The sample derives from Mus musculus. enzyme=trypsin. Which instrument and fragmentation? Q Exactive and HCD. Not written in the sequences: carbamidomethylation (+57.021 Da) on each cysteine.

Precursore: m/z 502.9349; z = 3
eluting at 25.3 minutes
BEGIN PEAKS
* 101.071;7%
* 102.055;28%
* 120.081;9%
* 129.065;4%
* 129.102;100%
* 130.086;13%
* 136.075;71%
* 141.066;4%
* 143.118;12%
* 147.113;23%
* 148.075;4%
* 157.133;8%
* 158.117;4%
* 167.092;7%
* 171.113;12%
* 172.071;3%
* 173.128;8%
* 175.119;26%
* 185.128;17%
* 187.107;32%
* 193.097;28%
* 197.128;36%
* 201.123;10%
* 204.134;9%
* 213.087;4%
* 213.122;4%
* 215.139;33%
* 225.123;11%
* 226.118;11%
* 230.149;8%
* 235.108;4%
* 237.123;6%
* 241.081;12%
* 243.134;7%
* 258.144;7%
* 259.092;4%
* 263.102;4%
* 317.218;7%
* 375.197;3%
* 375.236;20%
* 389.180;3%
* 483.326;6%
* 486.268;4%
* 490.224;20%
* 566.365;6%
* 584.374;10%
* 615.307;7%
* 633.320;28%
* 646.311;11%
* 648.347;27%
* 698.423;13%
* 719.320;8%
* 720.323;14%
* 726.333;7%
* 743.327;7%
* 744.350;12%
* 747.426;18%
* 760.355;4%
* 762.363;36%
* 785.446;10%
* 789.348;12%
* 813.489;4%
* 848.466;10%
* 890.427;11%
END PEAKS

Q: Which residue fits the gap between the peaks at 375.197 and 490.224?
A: Gap: 115.027 | Match: aspartate (D) | Residue mass: 115.027

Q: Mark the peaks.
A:
y1 +K: 147.113
y3 +NN: 375.197
y4 +D: 490.224
y6 +GV: 646.311
y7 +N: 760.355
b5: 483.326
b6 +T: 584.374
y1-H2O: 129.102
y1-NH3: 130.086
y7-NH3: 743.327
b6-H2O: 566.365
b12-NH3^2+: 615.307
imm. Y: 136.075

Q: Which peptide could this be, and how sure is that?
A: KLAAVTYNGVDNNK
Probability correct: 0.99

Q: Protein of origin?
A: Septin-7 (Septin7, O55131), residues 312 to 325.